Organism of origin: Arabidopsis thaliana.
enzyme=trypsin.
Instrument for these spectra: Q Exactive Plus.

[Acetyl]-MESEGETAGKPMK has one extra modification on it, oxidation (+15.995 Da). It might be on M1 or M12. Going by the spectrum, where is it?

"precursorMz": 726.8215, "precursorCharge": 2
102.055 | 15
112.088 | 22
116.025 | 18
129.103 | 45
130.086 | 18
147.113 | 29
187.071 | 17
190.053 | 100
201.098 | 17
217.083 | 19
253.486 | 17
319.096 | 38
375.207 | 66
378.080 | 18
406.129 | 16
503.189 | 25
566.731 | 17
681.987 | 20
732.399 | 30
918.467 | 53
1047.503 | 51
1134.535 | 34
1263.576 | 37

Modification site M1, peptide [Acetyl]-M[Oxidation]ESEGETAGKPMK. Placement on M1 fits b1+ at 190.053, y3+ at 375.207 and y9+ at 918.467; placement on M12 does not.

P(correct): 99%
Explained peaks:
102.06 → imm. E
129.10 → y1-H2O+
130.09 → y1-NH3+
147.11 → y1+
187.07 → int. EG
190.05 → b1+
217.08 → int. ES
319.10 → b2+
375.21 → y3+
406.13 → b3+
732.40 → y7+
918.47 → y9+
1047.50 → y10+
1134.54 → y11+
1263.58 → y12+